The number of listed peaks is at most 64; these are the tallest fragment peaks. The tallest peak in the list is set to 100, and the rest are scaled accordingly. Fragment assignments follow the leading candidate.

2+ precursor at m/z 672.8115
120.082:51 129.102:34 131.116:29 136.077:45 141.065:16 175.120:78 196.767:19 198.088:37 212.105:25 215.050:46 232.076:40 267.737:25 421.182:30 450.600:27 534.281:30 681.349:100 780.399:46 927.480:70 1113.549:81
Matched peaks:
- 175.120: y1
- 421.182: y3
- 534.281: y4
- 681.349: y5
- 927.480: y7
- 1113.549: y9
- 232.076: b2
- 120.082: F immonium
First choice: AC(cam)GEFVFLMDR, probability 0.99
Modifications: carbamidomethylation on C2 | Chemical formula: C59H89N15O17S2 | Explained intensity: 58% | Bond coverage: 6 of 10 | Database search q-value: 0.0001 | Source protein: von Willebrand factor A domain-containing protein 5A (Vwa5a, Q99KC8) | Order not fixed by the main ion series: A1-C2, G3-E4, F5-V6, M9-D10

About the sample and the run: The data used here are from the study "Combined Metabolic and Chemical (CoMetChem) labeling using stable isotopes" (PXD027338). The analysed material came from Mus musculus. For digestion, trypsin was used. Tandem mass spectra were obtained by HCD.